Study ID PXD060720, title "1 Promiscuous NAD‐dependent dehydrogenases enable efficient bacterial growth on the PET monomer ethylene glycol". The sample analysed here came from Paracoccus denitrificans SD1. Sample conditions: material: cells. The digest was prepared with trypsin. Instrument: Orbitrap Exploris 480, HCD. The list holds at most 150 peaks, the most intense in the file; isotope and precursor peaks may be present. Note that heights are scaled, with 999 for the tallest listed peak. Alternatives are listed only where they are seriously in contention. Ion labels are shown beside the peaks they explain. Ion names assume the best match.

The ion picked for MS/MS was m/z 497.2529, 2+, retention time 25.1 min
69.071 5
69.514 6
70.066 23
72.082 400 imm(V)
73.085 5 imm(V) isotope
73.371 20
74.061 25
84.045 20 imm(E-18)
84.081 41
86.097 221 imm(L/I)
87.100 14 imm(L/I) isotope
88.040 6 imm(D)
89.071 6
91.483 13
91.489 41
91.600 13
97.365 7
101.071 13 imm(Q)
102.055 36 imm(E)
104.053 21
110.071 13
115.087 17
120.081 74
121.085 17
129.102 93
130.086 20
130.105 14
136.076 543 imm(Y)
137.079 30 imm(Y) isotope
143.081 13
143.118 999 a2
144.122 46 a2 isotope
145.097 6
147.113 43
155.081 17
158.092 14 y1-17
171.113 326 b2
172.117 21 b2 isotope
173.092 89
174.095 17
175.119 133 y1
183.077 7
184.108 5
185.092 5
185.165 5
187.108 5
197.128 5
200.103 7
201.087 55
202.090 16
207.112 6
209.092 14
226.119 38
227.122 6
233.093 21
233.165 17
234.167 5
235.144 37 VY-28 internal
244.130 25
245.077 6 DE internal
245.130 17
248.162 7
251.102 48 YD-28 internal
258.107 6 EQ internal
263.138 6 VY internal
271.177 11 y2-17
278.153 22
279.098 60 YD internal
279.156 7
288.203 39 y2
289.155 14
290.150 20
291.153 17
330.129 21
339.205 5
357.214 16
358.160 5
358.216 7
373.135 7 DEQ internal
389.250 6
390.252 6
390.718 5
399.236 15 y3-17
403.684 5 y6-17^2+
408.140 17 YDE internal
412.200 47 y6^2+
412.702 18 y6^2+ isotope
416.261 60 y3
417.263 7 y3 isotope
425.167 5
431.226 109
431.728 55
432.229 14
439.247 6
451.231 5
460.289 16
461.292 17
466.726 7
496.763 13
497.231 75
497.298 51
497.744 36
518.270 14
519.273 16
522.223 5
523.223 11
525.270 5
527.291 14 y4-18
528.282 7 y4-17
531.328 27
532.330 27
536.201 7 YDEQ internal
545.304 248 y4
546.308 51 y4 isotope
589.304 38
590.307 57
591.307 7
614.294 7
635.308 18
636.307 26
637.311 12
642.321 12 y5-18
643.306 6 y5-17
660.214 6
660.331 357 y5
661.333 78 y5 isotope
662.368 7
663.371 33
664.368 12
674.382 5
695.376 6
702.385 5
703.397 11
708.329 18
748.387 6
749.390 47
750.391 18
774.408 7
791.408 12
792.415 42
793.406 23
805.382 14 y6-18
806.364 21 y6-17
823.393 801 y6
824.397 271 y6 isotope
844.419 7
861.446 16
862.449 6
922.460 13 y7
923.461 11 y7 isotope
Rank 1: AVYDEQLR (0.99)
Modified residues: none
Chemical formula: C43H68N12O15
Monoisotopic mass: 992.4927 Da
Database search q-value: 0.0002
Protein match: DegT/DnrJ/EryC1/StrS aminotransferase (Pden_3557, A1B7Y3)
Protein positions: 272-279
Species: Paracoccus denitrificans
Observed mass: 992.491 Da
Likely also present: AEEMAATLR, charge 2, m/z 496.25; its peaks: 201.09 [b2], 330.13 [b3], 389.25 [y3], 460.29 [y4], 531.33 [y5], 662.37 [y6], 791.41 [y7]